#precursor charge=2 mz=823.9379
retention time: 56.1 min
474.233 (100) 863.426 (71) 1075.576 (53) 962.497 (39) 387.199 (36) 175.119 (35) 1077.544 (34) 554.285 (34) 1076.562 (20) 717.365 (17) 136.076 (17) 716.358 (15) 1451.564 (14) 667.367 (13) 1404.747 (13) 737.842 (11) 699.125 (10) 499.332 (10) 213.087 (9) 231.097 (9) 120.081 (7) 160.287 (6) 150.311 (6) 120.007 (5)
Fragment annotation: y1 +R at 175.119, y3 +PD at 387.199, y4 +S at 474.233, y6 +EL at 716.358, y7 +F at 863.426, y8 +V at 962.497, y9 +L at 1075.576, y12 +TEV at 1404.747, b5-18 at 554.285, b6-18 at 667.367, int. PD at 213.087, int. TE at 231.097, F immonium at 120.081
Hits:
1. Q(+0.98)LTEVLVFELSPDR - 85%
2. QLTEVLVFELSPDR via the M+1 peak - 15%
Molecular formula: C74H119N17O25 | Source protein: Exocyst complex component 8 (EXOC8, Q8IYI6) | Protein positions: 389-402 | Neutral mass: 1645.861 Da | Order not shown by the fragments: Q1-L2, T3-V5, E9-L10, P12-D13

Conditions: Organism of origin: Homo sapiens. enzyme=trypsin. Fragmentation: HCD.